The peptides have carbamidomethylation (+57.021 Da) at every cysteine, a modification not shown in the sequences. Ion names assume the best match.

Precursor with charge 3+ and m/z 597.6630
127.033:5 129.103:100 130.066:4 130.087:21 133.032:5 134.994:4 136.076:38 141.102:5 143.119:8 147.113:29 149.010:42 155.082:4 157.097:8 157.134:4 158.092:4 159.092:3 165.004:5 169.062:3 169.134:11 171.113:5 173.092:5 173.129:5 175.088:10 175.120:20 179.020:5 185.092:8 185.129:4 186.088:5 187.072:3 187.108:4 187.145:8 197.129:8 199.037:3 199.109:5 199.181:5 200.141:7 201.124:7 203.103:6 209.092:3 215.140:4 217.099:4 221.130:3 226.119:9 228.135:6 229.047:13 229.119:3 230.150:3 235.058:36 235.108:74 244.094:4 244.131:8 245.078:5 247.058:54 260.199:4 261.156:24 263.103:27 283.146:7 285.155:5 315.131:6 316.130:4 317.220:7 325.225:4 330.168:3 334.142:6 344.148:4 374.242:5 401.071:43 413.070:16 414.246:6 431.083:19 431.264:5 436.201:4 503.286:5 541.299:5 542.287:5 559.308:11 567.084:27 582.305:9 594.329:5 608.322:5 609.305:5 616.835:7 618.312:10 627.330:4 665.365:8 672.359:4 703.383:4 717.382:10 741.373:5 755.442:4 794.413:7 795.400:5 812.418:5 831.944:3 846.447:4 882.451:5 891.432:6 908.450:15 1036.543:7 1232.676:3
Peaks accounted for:
147.113  y1
260.199  y2
317.220  y3
431.264  y4
594.329  y5
665.365  y6
794.413  y7
908.450  y8
1036.543  y9
1232.676  y11
616.835  y11 2+
831.944  y15 2+
230.150  b2
559.308  b5
755.442  b7
129.103  y1-H2O
130.087  y1-NH3
891.432  y8-NH3
608.322  y11-NH3 2+
157.097  b3-H2O 2+
541.299  b5-H2O
542.287  b5-NH3
672.359  b12-NH3 2+
285.155  int. NGL
315.131  int. NEA
325.225  int. PVK
330.168  int. TLD
136.076  imm(Y)
Proposed sequence: KTTLDPVKNEAYNGLK
Reliability: confident
Alternative assignments: none close
Modifications: none; Elemental formula: C79H131N21O26; Theoretical neutral mass: 1789.9574 Da; Precursor error: +5.4 ppm; Bonds covered: 12 of 15; Protein's organism: Kuenenia stuttgartiensis; Precursor neutral mass: 1789.967 Da

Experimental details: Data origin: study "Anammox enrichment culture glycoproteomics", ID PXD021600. The study's record names Candidatus Kuenenia stuttgartensis and Candidatus Brocadia sapporoensis. Recorded for this sample: material: enrichment culture biomass. The proteins had been digested by trypsin. Instrument used: Q Exactive. Fragmentation used: HCD.